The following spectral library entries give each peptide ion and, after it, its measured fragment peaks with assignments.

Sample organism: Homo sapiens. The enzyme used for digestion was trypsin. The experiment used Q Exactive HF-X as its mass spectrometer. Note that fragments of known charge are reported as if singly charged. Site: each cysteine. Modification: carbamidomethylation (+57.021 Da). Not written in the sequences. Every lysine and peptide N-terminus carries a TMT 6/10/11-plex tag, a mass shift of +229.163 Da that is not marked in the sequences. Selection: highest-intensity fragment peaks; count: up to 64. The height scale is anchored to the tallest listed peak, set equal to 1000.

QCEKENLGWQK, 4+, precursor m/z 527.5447
'100.0531': 40
'102.0547': 100 (imm E)
'106.5048': 45
'110.0710': 150
'112.0503': 187
'120.6481': 38
'132.0804': 79
'133.0430': 42 (imm C(cam))
'136.0616': 642
'136.0755': 131
'152.0565': 608
'159.0915': 604 (imm W)
'170.0596': 149
'175.1186': 152
'210.1099': 46
'213.8892': 140
'213.8980': 741
'223.1068': 51
'230.1698': 564 (intact tag)
'239.8477': 46
'243.6651': 56
'244.1572': 110 (y2-NH3^2)
'264.8722': 44
'312.0486': 107
'330.0593': 81
'373.1216': 49
'374.2617': 50
'376.2748': 577 (y1)
'406.3759': 99
'406.3945': 116
'436.2167': 88
'480.9116': 47
'486.3229': 54 (y2-H2O)
'487.3071': 272 (y2-NH3)
'502.7831': 234 (b4^2)
'504.3337': 371 (y2)
'512.4540': 48
'512.9900': 71
'553.3098': 59
'567.3030': 126 (b5^2)
'570.2745': 61
'610.3276': 78
'619.4053': 82
'690.4143': 85 (y3)
'712.3688': 63
'754.4578': 46
'780.3632': 68
'821.3856': 45
'833.0663': 51
'981.0852': 70
'1053.6034': 177
'1130.4493': 53
'1210.7284': 179
'1247.6444': 1000 (b6)
'1332.7303': 313 (a7)
'1360.7288': 294 (b7)
'1417.7502': 615 (b8)
'1911.1260': 50
'2158.5300': 53
Est. probability: 99%

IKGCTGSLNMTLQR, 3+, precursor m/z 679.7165
'101.0708': 32 (imm Q)
'104.0528': 18 (imm M)
'110.0712': 87
'112.0868': 23 (imm R-NH3)
'116.0705': 21
'120.0806': 23
'136.0756': 47
'158.0922': 19 (y1-NH3)
'173.1494': 19
'175.1189': 178 (y1)
'176.1597': 24
'230.1700': 296 (intact tag)
'268.1402': 17
'269.1241': 16
'286.1507': 45 (y2-NH3)
'303.1776': 18 (y2)
'315.2590': 41 (a1)
'343.2540': 53 (b1)
'376.2755': 72
'416.2615': 18 (y3)
'430.2404': 21
'447.3127': 22
'517.3086': 30 (y4)
'647.3978': 17
'648.3480': 22 (y5)
'700.5115': 21 (b2)
'762.3925': 51 (y6)
'875.4767': 24 (y7)
'889.5694': 49 (a4)
'917.5669': 39 (b4)
'962.5077': 16 (y8)
'990.6171': 36 (a5)
'1018.6144': 28 (b5)
'1019.5297': 56 (y9)
'1075.6312': 44 (b6)
'1120.5760': 38 (y10)
'1134.6696': 53 (a7)
'1144.6550': 21 (b7-H2O)
'1162.6660': 157 (b7)
'1247.7528': 51 (a8)
'1275.7482': 105 (b8)
'1280.6078': 16 (y11)
'1337.6265': 60 (y12)
'1361.8009': 29 (a9)
'1389.7924': 293 (b9)
'1492.8358': 25 (a10)
'1520.8319': 73 (b10)
'1538.7610': 24
'1577.8640': 28
'1593.8878': 17 (a11)
'1603.8708': 64 (b11-H2O)
'1621.8798': 65 (b11)
'1694.8875': 93 (y13)
'1721.8774': 59
'1726.9055': 26
'1728.8955': 29
'1807.9707': 50
'1836.9856': 36
'1862.9902': 80
'1880.0081': 722
'1993.1094': 50
'2020.1172': 80
'2037.1350': 1000 (parent)
'2558.5347': 45
Est. probability: 99%

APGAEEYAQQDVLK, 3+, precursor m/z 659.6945
'101.0708': 96 (imm Q)
'102.0548': 161 (imm E)
'110.0711': 148
'120.0807': 78
'136.0756': 583 (imm Y)
'155.0814': 108
'173.1494': 60
'175.1188': 80
'176.1595': 54
'200.1028': 77
'212.1028': 117
'230.1700': 946 (intact tag)
'240.0979': 52
'244.0927': 100
'248.1804': 89
'270.1084': 50
'273.2120': 46 (a1)
'301.2069': 168 (b1)
'313.1503': 74
'317.2020': 99
'341.1452': 188
'355.1245': 73
'376.2754': 629 (y1)
'388.2392': 71
'424.1825': 133
'433.2969': 391
'455.2823': 48 (b3)
'473.3283': 357
'475.2713': 210
'484.2043': 48 (internal PGAEE)
'489.3596': 519 (y2)
'519.2433': 162
'526.3193': 161 (b4)
'547.3390': 62
'564.3376': 209
'588.4281': 183 (y3)
'590.3172': 128
'618.3116': 426
'655.3608': 280 (b5)
'679.3632': 66
'703.4007': 72
'703.4555': 246 (y4)
'719.3934': 55
'731.3957': 697
'736.3859': 282
'756.4087': 80 (a6)
'784.4039': 675 (b6)
'807.4224': 85
'814.4882': 51 (y5-NH3)
'831.5126': 97 (y5)
'833.4338': 126
'947.4659': 169 (b7)
'1018.5008': 85 (b8)
'1030.6674': 101
'1071.5325': 53
'1144.7542': 52
'1476.8647': 60
'1502.9240': 124
'1504.8579': 128
'1804.0406': 55
'1821.0592': 592
'1959.1591': 89
'1977.1818': 1000
'1978.1458': 188
Est. probability: 99%